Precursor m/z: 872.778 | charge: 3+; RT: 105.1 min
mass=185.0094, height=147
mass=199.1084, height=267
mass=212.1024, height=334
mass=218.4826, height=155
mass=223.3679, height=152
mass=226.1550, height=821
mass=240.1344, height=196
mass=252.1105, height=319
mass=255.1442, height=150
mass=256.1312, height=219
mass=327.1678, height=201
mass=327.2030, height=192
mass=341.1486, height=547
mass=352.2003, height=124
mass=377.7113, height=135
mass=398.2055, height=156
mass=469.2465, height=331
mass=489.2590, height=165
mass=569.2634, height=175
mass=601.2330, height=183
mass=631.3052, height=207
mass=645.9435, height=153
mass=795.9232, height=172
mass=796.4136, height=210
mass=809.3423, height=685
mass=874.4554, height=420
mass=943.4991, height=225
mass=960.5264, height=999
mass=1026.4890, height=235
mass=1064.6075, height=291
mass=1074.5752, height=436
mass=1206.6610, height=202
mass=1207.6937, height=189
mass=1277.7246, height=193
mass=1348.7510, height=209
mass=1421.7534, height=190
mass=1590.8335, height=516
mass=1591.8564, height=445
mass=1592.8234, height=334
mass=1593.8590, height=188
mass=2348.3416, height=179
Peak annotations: y9 at 960.53; y10 +N at 1074.58; y16 at 1590.83; y16²⁺ at 795.92; b2 +TP at 199.11; b3 +K at 327.20; b9 at 1026.49; y9-NH3 at 943.50; int GPG at 212.10; int PNE at 341.15; int PNEME at 601.23
Call: TPKPNEMEVPGPGAHNPNFGALSVR (confidence 60%)
Observed mass: 2615.312 Da

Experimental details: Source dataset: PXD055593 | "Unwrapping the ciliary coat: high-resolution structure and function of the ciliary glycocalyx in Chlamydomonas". The sample analysed here came from Chlamydomonas reinhardtii. The sample: strain: M32; genotype: wild type; material: isolated cilia. For digestion, trypsin was used. Acquisition: HCD on Q Exactive HF.